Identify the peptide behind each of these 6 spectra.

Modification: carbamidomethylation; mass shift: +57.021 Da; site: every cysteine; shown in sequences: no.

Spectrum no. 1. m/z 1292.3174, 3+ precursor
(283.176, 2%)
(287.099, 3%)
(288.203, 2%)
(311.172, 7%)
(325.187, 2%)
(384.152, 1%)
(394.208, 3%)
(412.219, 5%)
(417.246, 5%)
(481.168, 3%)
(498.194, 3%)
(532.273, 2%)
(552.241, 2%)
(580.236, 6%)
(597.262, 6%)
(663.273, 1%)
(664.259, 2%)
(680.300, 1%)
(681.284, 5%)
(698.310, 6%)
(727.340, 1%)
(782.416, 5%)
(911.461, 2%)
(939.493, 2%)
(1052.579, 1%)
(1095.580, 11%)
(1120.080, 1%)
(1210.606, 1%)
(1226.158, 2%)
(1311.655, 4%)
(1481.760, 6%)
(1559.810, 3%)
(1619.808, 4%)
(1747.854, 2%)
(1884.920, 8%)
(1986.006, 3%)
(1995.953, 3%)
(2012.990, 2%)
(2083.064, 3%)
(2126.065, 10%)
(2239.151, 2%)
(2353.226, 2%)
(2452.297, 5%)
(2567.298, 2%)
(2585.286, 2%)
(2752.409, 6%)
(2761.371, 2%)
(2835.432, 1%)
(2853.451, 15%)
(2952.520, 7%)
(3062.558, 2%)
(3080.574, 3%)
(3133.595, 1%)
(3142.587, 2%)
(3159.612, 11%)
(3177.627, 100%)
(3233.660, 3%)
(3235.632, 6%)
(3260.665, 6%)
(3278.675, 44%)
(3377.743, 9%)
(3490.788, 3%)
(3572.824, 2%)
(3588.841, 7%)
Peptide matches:
* DGNPNVTPQVTWDVLILQHEHGITDALEHIDELR (prob. 0.99)
Modified residues: none | Elemental formula: C170H264N48O56 | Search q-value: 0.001
Explained peaks:
(283.176, 2%) = n/a
(287.099, 3%) = b3
(288.203, 2%) = y2
(311.172, 7%) = internal PNV
(325.187, 2%) = internal PQV
(384.152, 1%) = b4
(394.208, 3%) = n/a
(412.219, 5%) = internal PNVT
(417.246, 5%) = y3
(481.168, 3%) = b5-17
(498.194, 3%) = b5
(532.273, 2%) = y4
(552.241, 2%) = n/a
(580.236, 6%) = b6-17
(597.262, 6%) = b6
(663.273, 1%) = n/a
(664.259, 2%) = n/a
(680.300, 1%) = b7-18
(681.284, 5%) = b7-17
(698.310, 6%) = b7
(727.340, 1%) = internal PQVTWD
(782.416, 5%) = y6
(911.461, 2%) = y7
(939.493, 2%) = n/a
(1052.579, 1%) = n/a
(1095.580, 11%) = y9
(1120.080, 1%) = y19(2+)
(1210.606, 1%) = y10
(1226.158, 2%) = y21(2+)
(1311.655, 4%) = y11
(1481.760, 6%) = y13
(1559.810, 3%) = n/a
(1619.808, 4%) = n/a
(1747.854, 2%) = y15
(1884.920, 8%) = y16
(1986.006, 3%) = n/a
(1995.953, 3%) = y17-17
(2012.990, 2%) = y17
(2083.064, 3%) = n/a
(2126.065, 10%) = y18
(2239.151, 2%) = y19
(2353.226, 2%) = n/a
(2452.297, 5%) = n/a
(2567.298, 2%) = n/a
(2585.286, 2%) = n/a
(2752.409, 6%) = y23
(2761.371, 2%) = n/a
(2835.432, 1%) = y24-18
(2853.451, 15%) = y24
(2952.520, 7%) = y25
(3062.558, 2%) = y26-18
(3080.574, 3%) = y26
(3133.595, 1%) = n/a
(3142.587, 2%) = n/a
(3159.612, 11%) = y27-18
(3177.627, 100%) = y27
(3233.660, 3%) = n/a
(3235.632, 6%) = n/a
(3260.665, 6%) = y28-18
(3278.675, 44%) = y28
(3377.743, 9%) = y29
(3490.788, 3%) = n/a
(3572.824, 2%) = n/a
(3588.841, 7%) = y31

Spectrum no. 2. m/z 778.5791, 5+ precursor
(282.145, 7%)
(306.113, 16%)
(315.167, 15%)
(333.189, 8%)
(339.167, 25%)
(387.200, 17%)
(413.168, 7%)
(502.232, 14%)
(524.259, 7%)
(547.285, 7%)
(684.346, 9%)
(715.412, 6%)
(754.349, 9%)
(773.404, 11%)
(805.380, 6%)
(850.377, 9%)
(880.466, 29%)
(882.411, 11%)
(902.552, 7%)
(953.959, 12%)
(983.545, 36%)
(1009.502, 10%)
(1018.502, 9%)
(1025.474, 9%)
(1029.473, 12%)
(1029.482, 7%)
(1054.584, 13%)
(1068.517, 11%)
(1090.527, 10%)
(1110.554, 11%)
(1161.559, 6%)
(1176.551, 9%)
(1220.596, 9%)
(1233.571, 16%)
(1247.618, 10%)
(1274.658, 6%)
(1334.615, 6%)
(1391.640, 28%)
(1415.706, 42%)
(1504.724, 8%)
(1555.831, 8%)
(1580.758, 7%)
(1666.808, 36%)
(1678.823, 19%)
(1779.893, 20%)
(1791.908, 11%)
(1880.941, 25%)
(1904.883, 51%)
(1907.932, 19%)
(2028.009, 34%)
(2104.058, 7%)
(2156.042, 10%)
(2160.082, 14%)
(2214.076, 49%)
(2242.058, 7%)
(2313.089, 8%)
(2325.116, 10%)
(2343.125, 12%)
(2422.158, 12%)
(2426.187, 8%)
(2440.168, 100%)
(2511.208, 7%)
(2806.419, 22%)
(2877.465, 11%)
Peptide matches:
* NSLFQTMLTLDNAPEGEFTLGGHPAHTEPVHVDASR (prob. 0.99)
Modified residues: none | Elemental formula: C169H258N48O56S | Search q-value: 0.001
Explained peaks:
(282.145, 7%) = n/a
(306.113, 16%) = n/a
(315.167, 15%) = b3
(333.189, 8%) = y3
(339.167, 25%) = n/a
(387.200, 17%) = n/a
(413.168, 7%) = internal PEGE
(502.232, 14%) = n/a
(524.259, 7%) = n/a
(547.285, 7%) = y5
(684.346, 9%) = y6
(715.412, 6%) = n/a
(754.349, 9%) = n/a
(773.404, 11%) = n/a
(805.380, 6%) = n/a
(850.377, 9%) = n/a
(880.466, 29%) = y8
(882.411, 11%) = n/a
(902.552, 7%) = n/a
(953.959, 12%) = n/a
(983.545, 36%) = n/a
(1009.502, 10%) = y9
(1018.502, 9%) = b9-18
(1025.474, 9%) = n/a
(1029.473, 12%) = n/a
(1029.482, 7%) = n/a
(1054.584, 13%) = n/a
(1068.517, 11%) = n/a
(1090.527, 10%) = n/a
(1110.554, 11%) = y10
(1161.559, 6%) = n/a
(1176.551, 9%) = n/a
(1220.596, 9%) = y23(2+)
(1233.571, 16%) = n/a
(1247.618, 10%) = y11
(1274.658, 6%) = n/a
(1334.615, 6%) = n/a
(1391.640, 28%) = n/a
(1415.706, 42%) = y13
(1504.724, 8%) = n/a
(1555.831, 8%) = n/a
(1580.758, 7%) = n/a
(1666.808, 36%) = y16
(1678.823, 19%) = n/a
(1779.893, 20%) = y17
(1791.908, 11%) = n/a
(1880.941, 25%) = y18
(1904.883, 51%) = n/a
(1907.932, 19%) = n/a
(2028.009, 34%) = y19
(2104.058, 7%) = n/a
(2156.042, 10%) = n/a
(2160.082, 14%) = n/a
(2214.076, 49%) = y21
(2242.058, 7%) = n/a
(2313.089, 8%) = n/a
(2325.116, 10%) = y22-18
(2343.125, 12%) = y22
(2422.158, 12%) = y23-18
(2426.187, 8%) = n/a
(2440.168, 100%) = y23
(2511.208, 7%) = y24
(2806.419, 22%) = n/a
(2877.465, 11%) = n/a

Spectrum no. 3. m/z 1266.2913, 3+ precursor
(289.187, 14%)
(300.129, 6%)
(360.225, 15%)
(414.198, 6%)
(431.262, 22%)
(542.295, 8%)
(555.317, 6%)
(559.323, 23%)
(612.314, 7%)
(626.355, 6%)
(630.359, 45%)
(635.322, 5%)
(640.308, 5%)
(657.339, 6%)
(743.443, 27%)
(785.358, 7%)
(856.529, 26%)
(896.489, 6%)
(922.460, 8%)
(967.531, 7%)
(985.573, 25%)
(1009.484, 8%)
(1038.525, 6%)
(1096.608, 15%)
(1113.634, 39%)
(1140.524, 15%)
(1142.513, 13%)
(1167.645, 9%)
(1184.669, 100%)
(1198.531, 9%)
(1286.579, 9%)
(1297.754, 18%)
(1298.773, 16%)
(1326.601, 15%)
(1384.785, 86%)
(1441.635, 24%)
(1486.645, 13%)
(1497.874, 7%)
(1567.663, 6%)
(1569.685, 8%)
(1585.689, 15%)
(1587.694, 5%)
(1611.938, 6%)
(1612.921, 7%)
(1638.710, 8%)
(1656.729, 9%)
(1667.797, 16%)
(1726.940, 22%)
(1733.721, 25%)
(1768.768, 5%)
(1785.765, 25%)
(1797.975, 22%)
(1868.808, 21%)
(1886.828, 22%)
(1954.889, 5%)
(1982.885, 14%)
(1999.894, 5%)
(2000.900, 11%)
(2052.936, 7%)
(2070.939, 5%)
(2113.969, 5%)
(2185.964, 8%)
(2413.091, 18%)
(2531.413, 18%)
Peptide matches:
* GQNPLFQSHMWDGSAETLADNLSIAQELLAQAAAAK (prob. 0.99)
Modified residues: none | Elemental formula: C165H258N46O55S | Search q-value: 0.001
Explained peaks:
(289.187, 14%) = y3
(300.129, 6%) = b3
(360.225, 15%) = y4
(414.198, 6%) = internal LADN
(431.262, 22%) = y5
(542.295, 8%) = y6-17
(555.317, 6%) = n/a
(559.323, 23%) = y6
(612.314, 7%) = n/a
(626.355, 6%) = n/a
(630.359, 45%) = y7
(635.322, 5%) = n/a
(640.308, 5%) = b6-17
(657.339, 6%) = b6
(743.443, 27%) = y8
(785.358, 7%) = n/a
(856.529, 26%) = y9
(896.489, 6%) = n/a
(922.460, 8%) = n/a
(967.531, 7%) = n/a
(985.573, 25%) = y10
(1009.484, 8%) = b9
(1038.525, 6%) = n/a
(1096.608, 15%) = y11-17
(1113.634, 39%) = y11
(1140.524, 15%) = b10
(1142.513, 13%) = n/a
(1167.645, 9%) = y12-17
(1184.669, 100%) = y12
(1198.531, 9%) = b22-17(2+)
(1286.579, 9%) = n/a
(1297.754, 18%) = y13
(1298.773, 16%) = y13 13C
(1326.601, 15%) = b11
(1384.785, 86%) = y14
(1441.635, 24%) = b12
(1486.645, 13%) = n/a
(1497.874, 7%) = y15
(1567.663, 6%) = b14-18
(1569.685, 8%) = n/a
(1585.689, 15%) = b14
(1587.694, 5%) = n/a
(1611.938, 6%) = n/a
(1612.921, 7%) = n/a
(1638.710, 8%) = b15-18
(1656.729, 9%) = b15
(1667.797, 16%) = n/a
(1726.940, 22%) = y17
(1733.721, 25%) = n/a
(1768.768, 5%) = n/a
(1785.765, 25%) = b16
(1797.975, 22%) = y18
(1868.808, 21%) = b17-18
(1886.828, 22%) = b17
(1954.889, 5%) = n/a
(1982.885, 14%) = b18-17
(1999.894, 5%) = b18
(2000.900, 11%) = b18 13C
(2052.936, 7%) = b19-18
(2070.939, 5%) = b19
(2113.969, 5%) = n/a
(2185.964, 8%) = b20
(2413.091, 18%) = b22
(2531.413, 18%) = n/a

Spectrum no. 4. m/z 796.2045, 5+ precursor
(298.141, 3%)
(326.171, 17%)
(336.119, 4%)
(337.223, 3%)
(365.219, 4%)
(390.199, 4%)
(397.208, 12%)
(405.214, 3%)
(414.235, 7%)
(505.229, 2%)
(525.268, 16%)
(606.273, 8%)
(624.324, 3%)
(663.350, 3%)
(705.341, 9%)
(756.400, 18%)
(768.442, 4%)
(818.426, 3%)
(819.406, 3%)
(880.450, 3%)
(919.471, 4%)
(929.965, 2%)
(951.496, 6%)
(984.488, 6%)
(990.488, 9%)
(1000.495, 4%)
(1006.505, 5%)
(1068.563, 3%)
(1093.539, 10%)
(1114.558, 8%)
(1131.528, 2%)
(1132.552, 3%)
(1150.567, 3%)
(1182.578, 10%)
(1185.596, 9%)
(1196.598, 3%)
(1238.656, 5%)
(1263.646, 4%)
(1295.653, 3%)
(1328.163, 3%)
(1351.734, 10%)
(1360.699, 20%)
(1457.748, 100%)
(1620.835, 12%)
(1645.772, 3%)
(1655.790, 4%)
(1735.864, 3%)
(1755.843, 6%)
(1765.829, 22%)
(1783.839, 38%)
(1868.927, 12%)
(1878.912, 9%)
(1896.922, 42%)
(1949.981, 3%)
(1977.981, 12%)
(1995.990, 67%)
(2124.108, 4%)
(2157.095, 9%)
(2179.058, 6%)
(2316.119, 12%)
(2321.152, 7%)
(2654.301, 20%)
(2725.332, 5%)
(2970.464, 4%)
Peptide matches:
* HPDTLVVTTADHGHSSQIVPLDAQPPGLSSTLVTDEGGK (prob. 0.99)
Modified residues: none | Elemental formula: C171H274N48O61 | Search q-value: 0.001
Explained peaks:
(298.141, 3%) = n/a
(326.171, 17%) = internal PLD
(336.119, 4%) = n/a
(337.223, 3%) = n/a
(365.219, 4%) = internal PPGL
(390.199, 4%) = y4
(397.208, 12%) = internal PLDA
(405.214, 3%) = n/a
(414.235, 7%) = n/a
(505.229, 2%) = y5
(525.268, 16%) = internal PLDAQ
(606.273, 8%) = y6
(624.324, 3%) = n/a
(663.350, 3%) = b6
(705.341, 9%) = y7
(756.400, 18%) = n/a
(768.442, 4%) = n/a
(818.426, 3%) = y8
(819.406, 3%) = n/a
(880.450, 3%) = n/a
(919.471, 4%) = y9
(929.965, 2%) = n/a
(951.496, 6%) = n/a
(984.488, 6%) = n/a
(990.488, 9%) = n/a
(1000.495, 4%) = n/a
(1006.505, 5%) = y10
(1068.563, 3%) = n/a
(1093.539, 10%) = y11
(1114.558, 8%) = n/a
(1131.528, 2%) = n/a
(1132.552, 3%) = n/a
(1150.567, 3%) = b11
(1182.578, 10%) = n/a
(1185.596, 9%) = n/a
(1196.598, 3%) = b23(2+)
(1238.656, 5%) = n/a
(1263.646, 4%) = y13
(1295.653, 3%) = n/a
(1328.163, 3%) = n/a
(1351.734, 10%) = n/a
(1360.699, 20%) = y14
(1457.748, 100%) = y15
(1620.835, 12%) = n/a
(1645.772, 3%) = n/a
(1655.790, 4%) = b16
(1735.864, 3%) = n/a
(1755.843, 6%) = a17
(1765.829, 22%) = b17-18
(1783.839, 38%) = b17
(1868.927, 12%) = a18
(1878.912, 9%) = b18-18
(1896.922, 42%) = b18
(1949.981, 3%) = n/a
(1977.981, 12%) = b19-18
(1995.990, 67%) = b19
(2124.108, 4%) = n/a
(2157.095, 9%) = n/a
(2179.058, 6%) = n/a
(2316.119, 12%) = n/a
(2321.152, 7%) = b22
(2654.301, 20%) = n/a
(2725.332, 5%) = n/a
(2970.464, 4%) = n/a

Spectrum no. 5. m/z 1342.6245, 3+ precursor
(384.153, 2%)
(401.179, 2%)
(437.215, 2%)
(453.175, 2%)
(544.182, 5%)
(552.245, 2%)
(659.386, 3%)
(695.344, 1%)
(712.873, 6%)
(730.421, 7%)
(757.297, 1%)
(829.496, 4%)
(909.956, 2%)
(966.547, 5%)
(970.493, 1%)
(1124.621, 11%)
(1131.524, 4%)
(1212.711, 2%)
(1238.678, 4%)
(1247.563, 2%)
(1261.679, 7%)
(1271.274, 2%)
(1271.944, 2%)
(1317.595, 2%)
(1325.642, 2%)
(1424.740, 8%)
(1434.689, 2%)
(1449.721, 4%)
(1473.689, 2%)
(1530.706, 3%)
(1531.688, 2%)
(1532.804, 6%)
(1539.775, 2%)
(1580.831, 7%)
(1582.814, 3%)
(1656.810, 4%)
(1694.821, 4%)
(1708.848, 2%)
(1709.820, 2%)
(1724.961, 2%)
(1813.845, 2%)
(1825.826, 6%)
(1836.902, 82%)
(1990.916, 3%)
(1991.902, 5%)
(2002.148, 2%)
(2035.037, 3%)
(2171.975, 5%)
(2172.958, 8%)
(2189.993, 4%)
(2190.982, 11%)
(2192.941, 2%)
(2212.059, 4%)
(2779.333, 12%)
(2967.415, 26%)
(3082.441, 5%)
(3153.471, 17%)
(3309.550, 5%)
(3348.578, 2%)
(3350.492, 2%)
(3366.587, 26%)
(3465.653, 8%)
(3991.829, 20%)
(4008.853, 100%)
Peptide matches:
* QSANCVGGVADTSPGAWRPYDPAEDYHGTHVAGTIAAAR (prob. 0.90)
Modified residues: only the fixed ones | Elemental formula: C172H257N53O58S | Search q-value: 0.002
Explained peaks:
(384.153, 2%) = b4-17
(401.179, 2%) = b4
(437.215, 2%) = n/a
(453.175, 2%) = n/a
(544.182, 5%) = b5-17
(552.245, 2%) = n/a
(659.386, 3%) = y7
(695.344, 1%) = n/a
(712.873, 6%) = y14(2+)
(730.421, 7%) = y8
(757.297, 1%) = b8-17
(829.496, 4%) = y9
(909.956, 2%) = y18-18(2+)
(966.547, 5%) = y10
(970.493, 1%) = n/a
(1124.621, 11%) = y12
(1131.524, 4%) = n/a
(1212.711, 2%) = n/a
(1238.678, 4%) = n/a
(1247.563, 2%) = n/a
(1261.679, 7%) = y13
(1271.274, 2%) = n/a
(1271.944, 2%) = n/a
(1317.595, 2%) = n/a
(1325.642, 2%) = n/a
(1424.740, 8%) = y14
(1434.689, 2%) = n/a
(1449.721, 4%) = n/a
(1473.689, 2%) = n/a
(1530.706, 3%) = n/a
(1531.688, 2%) = n/a
(1532.804, 6%) = n/a
(1539.775, 2%) = y15
(1580.831, 7%) = n/a
(1582.814, 3%) = n/a
(1656.810, 4%) = n/a
(1694.821, 4%) = n/a
(1708.848, 2%) = n/a
(1709.820, 2%) = n/a
(1724.961, 2%) = n/a
(1813.845, 2%) = n/a
(1825.826, 6%) = n/a
(1836.902, 82%) = y18
(1990.916, 3%) = n/a
(1991.902, 5%) = n/a
(2002.148, 2%) = n/a
(2035.037, 3%) = n/a
(2171.975, 5%) = b21-18
(2172.958, 8%) = b21-17
(2189.993, 4%) = b21
(2190.982, 11%) = n/a
(2192.941, 2%) = n/a
(2212.059, 4%) = y21
(2779.333, 12%) = y26
(2967.415, 26%) = y28
(3082.441, 5%) = y29
(3153.471, 17%) = y30
(3309.550, 5%) = y32
(3348.578, 2%) = y33-18
(3350.492, 2%) = b32-17
(3366.587, 26%) = y33
(3465.653, 8%) = y34
(3991.829, 20%) = n/a
(4008.853, 100%) = n/a

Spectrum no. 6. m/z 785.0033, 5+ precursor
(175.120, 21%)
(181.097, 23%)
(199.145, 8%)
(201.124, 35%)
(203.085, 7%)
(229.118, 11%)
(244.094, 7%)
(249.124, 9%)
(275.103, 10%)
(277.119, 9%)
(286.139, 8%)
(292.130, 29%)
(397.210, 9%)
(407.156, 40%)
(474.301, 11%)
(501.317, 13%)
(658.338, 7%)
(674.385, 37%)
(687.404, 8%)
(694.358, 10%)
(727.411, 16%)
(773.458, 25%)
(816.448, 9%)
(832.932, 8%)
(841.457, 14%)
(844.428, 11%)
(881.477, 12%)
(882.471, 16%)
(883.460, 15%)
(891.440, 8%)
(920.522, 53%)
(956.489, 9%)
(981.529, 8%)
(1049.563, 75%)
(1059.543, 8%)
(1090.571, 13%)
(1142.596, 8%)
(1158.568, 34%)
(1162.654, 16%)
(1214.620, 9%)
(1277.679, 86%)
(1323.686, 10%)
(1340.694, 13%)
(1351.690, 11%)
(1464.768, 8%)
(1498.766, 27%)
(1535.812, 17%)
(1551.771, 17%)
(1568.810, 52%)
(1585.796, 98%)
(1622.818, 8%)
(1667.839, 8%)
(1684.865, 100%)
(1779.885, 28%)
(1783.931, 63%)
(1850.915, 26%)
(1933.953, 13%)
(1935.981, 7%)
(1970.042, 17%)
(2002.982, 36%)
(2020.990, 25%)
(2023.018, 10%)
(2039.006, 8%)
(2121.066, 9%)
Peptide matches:
* DLGATVHIGHAAAHLAEDATSVVVSSAIRDDNPELAAAR (prob. 0.99)
Modified residues: none | Elemental formula: C166H270N52O58 | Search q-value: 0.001
Explained peaks:
(175.120, 21%) = y1
(181.097, 23%) = n/a
(199.145, 8%) = internal VV
(201.124, 35%) = a2
(203.085, 7%) = n/a
(229.118, 11%) = b2
(244.094, 7%) = n/a
(249.124, 9%) = n/a
(275.103, 10%) = n/a
(277.119, 9%) = n/a
(286.139, 8%) = b3
(292.130, 29%) = n/a
(397.210, 9%) = n/a
(407.156, 40%) = n/a
(474.301, 11%) = n/a
(501.317, 13%) = y5
(658.338, 7%) = n/a
(674.385, 37%) = n/a
(687.404, 8%) = n/a
(694.358, 10%) = b7
(727.411, 16%) = y7
(773.458, 25%) = n/a
(816.448, 9%) = n/a
(832.932, 8%) = b17(2+)
(841.457, 14%) = y8
(844.428, 11%) = n/a
(881.477, 12%) = n/a
(882.471, 16%) = n/a
(883.460, 15%) = y17-18(2+)
(891.440, 8%) = n/a
(920.522, 53%) = n/a
(956.489, 9%) = y9
(981.529, 8%) = n/a
(1049.563, 75%) = n/a
(1059.543, 8%) = n/a
(1090.571, 13%) = n/a
(1142.596, 8%) = n/a
(1158.568, 34%) = n/a
(1162.654, 16%) = n/a
(1214.620, 9%) = b13
(1277.679, 86%) = n/a
(1323.686, 10%) = a14
(1340.694, 13%) = y12
(1351.690, 11%) = b14
(1464.768, 8%) = b15
(1498.766, 27%) = y14
(1535.812, 17%) = b16
(1551.771, 17%) = n/a
(1568.810, 52%) = n/a
(1585.796, 98%) = y15
(1622.818, 8%) = n/a
(1667.839, 8%) = y16-17
(1684.865, 100%) = y16
(1779.885, 28%) = b18
(1783.931, 63%) = y17
(1850.915, 26%) = b19
(1933.953, 13%) = b20-18
(1935.981, 7%) = n/a
(1970.042, 17%) = y19
(2002.982, 36%) = n/a
(2020.990, 25%) = b21-18
(2023.018, 10%) = n/a
(2039.006, 8%) = b21
(2121.066, 9%) = n/a

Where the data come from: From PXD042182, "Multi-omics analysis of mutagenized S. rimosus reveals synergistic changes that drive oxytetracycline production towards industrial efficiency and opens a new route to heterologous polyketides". Source organism: Streptomyces rimosus subsp. rimosus. The sample was digested using trypsin. The mass spectrometer was Q Exactive HF. The software merged each recognised isotope cluster into one peak at charge 1.